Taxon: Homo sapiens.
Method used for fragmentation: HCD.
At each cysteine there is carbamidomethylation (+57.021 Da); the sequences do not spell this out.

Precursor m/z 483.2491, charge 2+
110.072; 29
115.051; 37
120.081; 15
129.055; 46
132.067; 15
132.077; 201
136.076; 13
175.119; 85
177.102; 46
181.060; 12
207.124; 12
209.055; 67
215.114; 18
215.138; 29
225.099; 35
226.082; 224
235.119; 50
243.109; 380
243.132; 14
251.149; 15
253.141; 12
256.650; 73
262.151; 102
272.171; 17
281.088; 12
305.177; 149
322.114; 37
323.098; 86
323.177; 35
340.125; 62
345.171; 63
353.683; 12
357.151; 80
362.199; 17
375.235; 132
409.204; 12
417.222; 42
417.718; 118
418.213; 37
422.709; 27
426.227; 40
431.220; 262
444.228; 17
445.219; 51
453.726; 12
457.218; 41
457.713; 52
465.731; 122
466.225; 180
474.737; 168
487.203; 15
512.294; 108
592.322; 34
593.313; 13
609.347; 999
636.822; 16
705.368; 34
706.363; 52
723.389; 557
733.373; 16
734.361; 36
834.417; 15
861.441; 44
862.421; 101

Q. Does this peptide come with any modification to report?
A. No modification to report.

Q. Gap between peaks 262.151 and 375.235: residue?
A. Peak-to-peak difference 113.084; matches leucine or isoleucine (L/I), residue mass 113.084.

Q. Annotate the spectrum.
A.
y1+ +R: 175.119
y2+ +S: 262.151
y3+ +L: 375.235
y4+ +H: 512.294
y4++: 256.650
y5+ +P: 609.347
y5++: 305.177
y6+ +N: 723.389
y6++: 362.199
y7++ +Q: 426.227
b2+ +NQ: 243.109
b3+ +N: 357.151
y5-NH3+: 592.322
y6-NH3+: 706.363
y6-NH3++: 353.683
y7-NH3+: 834.417
y7-H2O++: 417.222
y7-NH3++: 417.718
b2-H2O+: 225.099
b2-NH3+: 226.082
b3-NH3+: 340.125
a2+: 215.114
precursor-NH3++: 474.737
int(PH-CO): 207.124
int(PH): 235.119
int(HL): 251.149
immonium H: 110.072

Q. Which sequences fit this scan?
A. NQNPHLSR
Confidence: secure
Alternatives: none in contention

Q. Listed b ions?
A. b2 and b3.

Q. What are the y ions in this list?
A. y1, y2, y3, y4, y5, y6 and y7.

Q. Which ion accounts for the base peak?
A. For m/z 609.347, the assignment is y5+: the last 5 residues (PHLSR), charge 1+.

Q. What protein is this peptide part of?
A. Zinc finger protein 610 (ZNF610, Q8N9Z0), residues 438 to 445.